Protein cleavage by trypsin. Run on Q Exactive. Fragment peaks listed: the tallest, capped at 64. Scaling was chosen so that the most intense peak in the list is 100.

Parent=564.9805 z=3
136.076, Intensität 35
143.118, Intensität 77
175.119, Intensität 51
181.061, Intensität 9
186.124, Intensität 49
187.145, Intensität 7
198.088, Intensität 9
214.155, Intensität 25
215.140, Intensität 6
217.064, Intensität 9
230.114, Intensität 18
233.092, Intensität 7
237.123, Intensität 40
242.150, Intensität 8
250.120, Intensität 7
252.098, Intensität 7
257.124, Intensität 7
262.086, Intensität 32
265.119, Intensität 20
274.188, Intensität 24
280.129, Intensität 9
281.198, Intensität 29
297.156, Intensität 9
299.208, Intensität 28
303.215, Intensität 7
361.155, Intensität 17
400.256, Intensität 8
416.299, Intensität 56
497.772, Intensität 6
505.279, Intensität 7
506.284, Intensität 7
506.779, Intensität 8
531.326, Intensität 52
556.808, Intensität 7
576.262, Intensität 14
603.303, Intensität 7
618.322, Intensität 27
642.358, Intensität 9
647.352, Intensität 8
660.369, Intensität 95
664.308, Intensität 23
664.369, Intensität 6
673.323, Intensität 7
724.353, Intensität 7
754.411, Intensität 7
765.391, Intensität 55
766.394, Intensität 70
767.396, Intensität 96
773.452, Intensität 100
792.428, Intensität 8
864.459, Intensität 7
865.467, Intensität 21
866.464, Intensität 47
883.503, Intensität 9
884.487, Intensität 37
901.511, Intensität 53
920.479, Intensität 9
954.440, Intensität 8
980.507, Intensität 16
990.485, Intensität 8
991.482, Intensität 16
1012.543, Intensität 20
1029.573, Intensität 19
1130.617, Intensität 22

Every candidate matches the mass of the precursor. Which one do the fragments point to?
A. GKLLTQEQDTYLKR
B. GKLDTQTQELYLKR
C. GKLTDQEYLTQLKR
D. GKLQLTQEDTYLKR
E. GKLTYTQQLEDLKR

E fits best.

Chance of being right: 0.99
Assigned peaks: 136.076 (imm(Y)), 175.119 (y1), 186.124 (b2), 187.145 (internal LT-CO), 214.155 (internal QL-CO), 215.140 (internal LT), 230.114 (internal TQ), 237.123 (internal TY-CO), 242.150 (internal QL), 257.124 (internal QQ), 265.119 (internal TY), 281.198 (b3-H2O), 299.208 (b3), 303.215 (y2), 400.256 (b4), 416.299 (y3), 506.284 (y8-H2O++), 506.779 (y8-NH3++), 531.326 (y4), 556.808 (y9-H2O++), 642.358 (y5-H2O), 660.369 (y5), 664.369 (b6), 754.411 (y12++), 773.452 (y6), 792.428 (b7), 883.503 (y7-H2O), 884.487 (y7-NH3), 901.511 (y7), 920.479 (b8), 1012.543 (y8-NH3), 1029.573 (y8), 1130.617 (y9)